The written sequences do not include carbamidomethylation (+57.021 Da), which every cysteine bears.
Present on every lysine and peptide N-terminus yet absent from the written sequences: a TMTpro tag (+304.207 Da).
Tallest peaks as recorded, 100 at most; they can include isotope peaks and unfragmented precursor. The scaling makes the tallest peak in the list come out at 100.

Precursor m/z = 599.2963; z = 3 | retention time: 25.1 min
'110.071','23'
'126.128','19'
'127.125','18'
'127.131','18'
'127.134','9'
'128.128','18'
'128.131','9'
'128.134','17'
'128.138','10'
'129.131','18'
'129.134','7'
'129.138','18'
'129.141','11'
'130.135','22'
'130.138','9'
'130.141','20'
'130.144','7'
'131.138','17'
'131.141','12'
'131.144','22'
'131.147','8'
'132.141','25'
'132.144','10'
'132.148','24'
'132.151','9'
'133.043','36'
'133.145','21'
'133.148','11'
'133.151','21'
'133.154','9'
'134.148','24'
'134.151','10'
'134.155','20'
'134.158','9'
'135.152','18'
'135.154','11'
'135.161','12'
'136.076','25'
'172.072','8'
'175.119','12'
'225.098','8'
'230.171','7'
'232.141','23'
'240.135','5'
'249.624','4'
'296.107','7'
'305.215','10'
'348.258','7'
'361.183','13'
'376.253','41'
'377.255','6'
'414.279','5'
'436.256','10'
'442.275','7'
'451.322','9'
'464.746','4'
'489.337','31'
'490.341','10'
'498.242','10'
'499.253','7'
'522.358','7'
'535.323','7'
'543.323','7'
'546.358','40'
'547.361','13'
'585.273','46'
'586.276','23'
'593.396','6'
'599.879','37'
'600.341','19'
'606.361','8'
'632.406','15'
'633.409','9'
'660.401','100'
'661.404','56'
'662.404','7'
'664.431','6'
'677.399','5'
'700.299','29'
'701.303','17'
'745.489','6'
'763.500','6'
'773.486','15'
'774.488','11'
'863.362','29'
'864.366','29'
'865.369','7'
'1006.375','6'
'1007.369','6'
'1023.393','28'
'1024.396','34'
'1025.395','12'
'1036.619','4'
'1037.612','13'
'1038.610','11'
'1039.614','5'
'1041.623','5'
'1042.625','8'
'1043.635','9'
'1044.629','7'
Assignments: 175.119 [y1]; 232.141 [y2]; 361.183 [y3]; 498.242 [y4]; 249.624 [y4++]; 585.273 [y5]; 700.299 [y6]; 863.362 [y7]; 1023.393 [y8]; 376.253 [b1]; 489.337 [b2]; 546.358 [b3]; 660.401 [b4]; 773.486 [b5]; 1006.375 [y8-NH3]; 348.258 [a1]; 632.406 [a4]; 745.489 [a5]; 172.072 [internal-GN]; 225.098 [internal-SH]; 110.071 [immonium H]; 133.043 [immonium C(cam)]; 136.076 [immonium Y]; 305.215 [cleaved tag]; 126.128 [reporter ion]; 127.125 [reporter ion]; 127.131 [reporter ion]; 127.134 [reporter ion]; 128.128 [reporter ion]; 128.131 [reporter ion]; 128.134 [reporter ion]; 128.138 [reporter ion]; 129.131 [reporter ion]; 129.134 [reporter ion]; 129.138 [reporter ion]; 129.141 [reporter ion]; 130.135 [reporter ion]; 130.138 [reporter ion]; 130.141 [reporter ion]; 130.144 [reporter ion]; 131.138 [reporter ion]; 131.141 [reporter ion]; 131.144 [reporter ion]; 131.147 [reporter ion]; 132.141 [reporter ion]; 132.144 [reporter ion]; 132.148 [reporter ion]; 132.151 [reporter ion]; 133.145 [reporter ion]; 133.148 [reporter ion]; 133.151 [reporter ion]; 133.154 [reporter ion]; 134.148 [reporter ion]; 134.151 [reporter ion]; 134.155 [reporter ion]; 134.158 [reporter ion]; 135.152 [reporter ion]; 135.154 [reporter ion]; 135.161 [reporter ion]; 377.255 [b1 isotope]; 490.341 [b2 isotope]; 547.361 [b3 isotope]; 586.276 [y5 isotope]; 633.409 [a4 isotope]; 661.404 [b4 isotope]; 662.404 [b4 2nd isotope]; 701.303 [y6 isotope]; 774.488 [b5 isotope]; 864.366 [y7 isotope]; 865.369 [y7 2nd isotope]; 1024.396 [y8 isotope]; 1025.395 [y8 2nd isotope]
Rank 1: ALGNICYDSHEGR
Est. probability: 0.99
PTMs: only the fixed ones; Formula: C69[13C]7H119N21[15N]2O25S; Theoretical neutral mass: 1794.8644 Da; Error: +1.5 ppm; Intensity explained: 85%; Backbone bonds with an ion: 12 of 12; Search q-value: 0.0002; Protein's organism: Homo sapiens; Precursor neutral mass: 1794.867 Da

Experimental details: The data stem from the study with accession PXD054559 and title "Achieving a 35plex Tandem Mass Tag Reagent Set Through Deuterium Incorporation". This one is from Homo sapiens. Sample conditions: material: cells. Peptides were generated by digestion with trypsin. Frag. method: HCD.